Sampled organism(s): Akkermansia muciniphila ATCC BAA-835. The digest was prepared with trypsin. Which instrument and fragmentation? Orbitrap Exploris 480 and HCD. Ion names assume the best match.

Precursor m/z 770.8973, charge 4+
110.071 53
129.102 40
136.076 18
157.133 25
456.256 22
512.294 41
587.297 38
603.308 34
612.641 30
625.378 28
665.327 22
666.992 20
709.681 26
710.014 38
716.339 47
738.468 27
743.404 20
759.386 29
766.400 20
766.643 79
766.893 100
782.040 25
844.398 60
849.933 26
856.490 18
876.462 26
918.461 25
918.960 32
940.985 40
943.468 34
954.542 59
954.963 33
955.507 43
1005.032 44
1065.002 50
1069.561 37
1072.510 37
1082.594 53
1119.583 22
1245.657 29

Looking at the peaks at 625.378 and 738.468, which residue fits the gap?
The difference is 113.090, which corresponds to leucine or isoleucine (L/I), residue mass 113.084.

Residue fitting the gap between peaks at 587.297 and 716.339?
gap=129.042; residue=glutamate (E); residue mass=129.043

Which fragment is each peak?
512.294: y4 | 625.378: y5 +I | 738.468: y6 +L | 954.542: y8 +SE | 1082.594: y9 +Q | 1245.657: y10 +Y | 876.462: y14^2 | 940.985: y15^2 +E | 1005.032: y16^2 +K | 1069.561: y17^2 +E | 456.256: b4 | 587.297: b5 +M | 716.339: b6 +E | 844.398: b7 +Q | 943.468: b8 +V | 1072.510: b9 +E | 665.327: b11^2 +KE | 849.933: b14^2 +IQQ | 918.461: b15^2 +H | 612.641: b15^3 | 666.992: b16^3 +Y | 709.681: b17^3 +Q | 766.400: precursor-H2O^4 | 766.643: precursor-NH3^4 | 110.071: imm. H | 136.076: imm. Y | 710.014: b17^3 13C | 766.893: precursor-NH3^4 13C | 918.960: b15^2 13C

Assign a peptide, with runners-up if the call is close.
RAEVMEQVEKEIQQHYQSELISHIR - 99%